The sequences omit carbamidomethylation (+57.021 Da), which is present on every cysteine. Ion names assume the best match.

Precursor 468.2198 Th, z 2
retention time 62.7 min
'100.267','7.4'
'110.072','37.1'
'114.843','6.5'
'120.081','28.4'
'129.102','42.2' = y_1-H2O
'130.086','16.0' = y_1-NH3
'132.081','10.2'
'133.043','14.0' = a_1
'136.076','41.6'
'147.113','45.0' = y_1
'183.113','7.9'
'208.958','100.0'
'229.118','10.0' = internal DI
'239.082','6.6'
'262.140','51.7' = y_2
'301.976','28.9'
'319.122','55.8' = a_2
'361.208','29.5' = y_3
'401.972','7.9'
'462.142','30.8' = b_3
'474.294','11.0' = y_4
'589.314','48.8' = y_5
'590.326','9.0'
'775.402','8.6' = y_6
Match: CWDIVDK
Certainty: 0.99
Modified residues: only the fixed ones
Chemical formula: C41H62N10O13S
Theoretical neutral mass: 934.4219 Da
Precursor mass error: +3.4 ppm
Matched intensity: 55%
Cleavages seen: 6 of 6
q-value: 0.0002
Precursor neutral mass: 934.425 Da

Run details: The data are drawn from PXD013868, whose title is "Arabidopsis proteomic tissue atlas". Species of origin: Arabidopsis thaliana. The sample: strain: Columbia-0; genotype: wild type. The proteins had been digested by trypsin. Fragment spectra were generated by HCD and measured on Q Exactive HF.